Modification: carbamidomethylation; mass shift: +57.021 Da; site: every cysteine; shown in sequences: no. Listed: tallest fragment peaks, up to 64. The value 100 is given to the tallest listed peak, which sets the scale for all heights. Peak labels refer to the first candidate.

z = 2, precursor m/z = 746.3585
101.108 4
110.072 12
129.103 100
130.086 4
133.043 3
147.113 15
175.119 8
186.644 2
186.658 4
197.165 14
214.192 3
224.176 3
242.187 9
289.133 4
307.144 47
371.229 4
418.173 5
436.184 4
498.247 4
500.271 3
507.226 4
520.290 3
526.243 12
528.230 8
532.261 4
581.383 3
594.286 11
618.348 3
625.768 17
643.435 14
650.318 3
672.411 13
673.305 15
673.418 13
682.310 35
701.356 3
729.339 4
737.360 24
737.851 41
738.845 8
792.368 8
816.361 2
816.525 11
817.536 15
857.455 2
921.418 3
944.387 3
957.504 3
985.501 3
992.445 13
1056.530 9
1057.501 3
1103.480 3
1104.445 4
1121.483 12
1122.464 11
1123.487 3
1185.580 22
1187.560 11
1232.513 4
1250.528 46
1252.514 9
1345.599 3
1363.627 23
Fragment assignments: y1 147.113, y2 307.144, y3 436.184, y4 507.226, y6 792.368, y7 921.418, y8 992.445, y9 1121.483, y10 1250.528, y10 2+ 625.768, y11 1363.627, y11 2+ 682.310, b2 242.187, b3 371.229, b4 500.271, b8 985.501, b9 1056.530, b10 1185.580, b11 1345.599, b11 2+ 673.305, y1-H2O 129.103, y1-NH3 130.086, y2-H2O 289.133, y3-H2O 418.173, y9-H2O 1103.480, y9-NH3 1104.445, y10-H2O 1232.513, b2-H2O 224.176, a1 101.108, a2 214.192, a8 957.504, precursor-H2O 2+ 737.360, precursor-NH3 2+ 737.851, imm(C(cam)) 133.043
Likeliest peptide: KIEEAEREAECK (high)
Mass error: -0.7 ppm | Explained intensity: 69% | Bonds covered: 10 of 11 | From protein: Ubiquitin-associated protein 1 (UBAP1, Q9NZ09) | Protein positions: 71-82 | Taxon: Homo sapiens

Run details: The specimen is from Homo sapiens. The sample: material: cells; extract: HLA class I bound peptides (immunoprecipitation); fraction: SCX fraction 2. Fragmentation was carried out by HCD.